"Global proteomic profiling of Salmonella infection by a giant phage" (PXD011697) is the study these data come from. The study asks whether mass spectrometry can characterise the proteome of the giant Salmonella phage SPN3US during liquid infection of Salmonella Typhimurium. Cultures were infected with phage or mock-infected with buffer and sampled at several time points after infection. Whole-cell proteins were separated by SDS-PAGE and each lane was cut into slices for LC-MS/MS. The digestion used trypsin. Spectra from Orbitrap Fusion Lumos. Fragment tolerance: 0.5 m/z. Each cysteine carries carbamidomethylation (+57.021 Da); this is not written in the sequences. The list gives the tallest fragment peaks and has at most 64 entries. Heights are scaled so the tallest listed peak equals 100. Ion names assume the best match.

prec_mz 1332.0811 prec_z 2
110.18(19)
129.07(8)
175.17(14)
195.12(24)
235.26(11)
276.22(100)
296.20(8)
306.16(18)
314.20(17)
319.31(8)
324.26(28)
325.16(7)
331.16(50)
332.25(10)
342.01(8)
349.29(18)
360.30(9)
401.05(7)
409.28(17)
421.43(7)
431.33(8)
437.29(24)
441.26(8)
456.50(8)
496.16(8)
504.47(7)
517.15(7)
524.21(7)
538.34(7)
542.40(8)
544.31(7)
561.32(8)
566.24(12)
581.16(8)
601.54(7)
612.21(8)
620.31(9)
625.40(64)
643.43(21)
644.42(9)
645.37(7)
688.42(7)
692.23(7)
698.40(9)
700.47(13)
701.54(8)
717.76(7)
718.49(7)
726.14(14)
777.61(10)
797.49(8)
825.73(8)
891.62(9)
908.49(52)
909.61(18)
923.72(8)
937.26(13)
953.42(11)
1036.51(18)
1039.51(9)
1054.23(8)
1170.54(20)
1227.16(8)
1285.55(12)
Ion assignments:
| m/z | ion |
|---|---|
| 175.17 | y1 |
| 276.22 | y2 |
| 625.40 | y5 |
| 908.49 | y8 |
| 1039.51 | y9 |
| 1170.54 | y10 |
| 1285.55 | y11 |
| 643.43 | y11^2 |
| 349.29 | b3 |
| 1036.51 | b9 |
| 195.12 | b2-17 |
| 331.16 | b3-18 |
| 517.15 | b5-18 |
| 620.31 | a6 |
| 110.18 | imm. H |
| 909.61 | y8+i |
Sequence: NPHGEIECVQTLDMMPADFSDTR (0.99)
Chemical formula: C110H171N31O40S3
Precursor error: +0.6 ppm
Bond coverage: 9 of 22
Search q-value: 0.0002